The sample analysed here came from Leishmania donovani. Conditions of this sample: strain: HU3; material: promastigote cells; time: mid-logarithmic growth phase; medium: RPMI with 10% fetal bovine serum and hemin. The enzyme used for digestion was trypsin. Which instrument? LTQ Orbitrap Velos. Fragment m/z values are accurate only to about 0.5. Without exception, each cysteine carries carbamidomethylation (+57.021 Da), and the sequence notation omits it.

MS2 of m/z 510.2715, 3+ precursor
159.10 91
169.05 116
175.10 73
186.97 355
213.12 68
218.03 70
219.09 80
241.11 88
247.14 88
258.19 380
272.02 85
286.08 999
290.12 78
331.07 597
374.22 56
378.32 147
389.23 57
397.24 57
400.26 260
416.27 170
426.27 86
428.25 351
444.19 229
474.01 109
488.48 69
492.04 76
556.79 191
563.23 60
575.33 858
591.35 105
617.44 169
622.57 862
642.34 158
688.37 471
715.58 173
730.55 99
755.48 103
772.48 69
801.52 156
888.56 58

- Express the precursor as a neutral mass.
  In daltons, 1527.793, from (m/z − 1.00728) × 3.

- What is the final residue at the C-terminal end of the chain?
  The residue is arginine (R).

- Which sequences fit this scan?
  VWMDIEIGGKPAGR (0.99)

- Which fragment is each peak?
  W immonium (159.10) | y1 (175.10) | a2 (258.19) | b2 (286.08) | y8²⁺ (378.32) | a3 (389.23) | y4 (400.26) | b7²⁺ (444.19) | y12²⁺ (622.57) | y7 (642.34) | y13²⁺ (715.58) | y8 (755.48)

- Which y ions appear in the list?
  y1, y4, y7, y8, y12 and y13.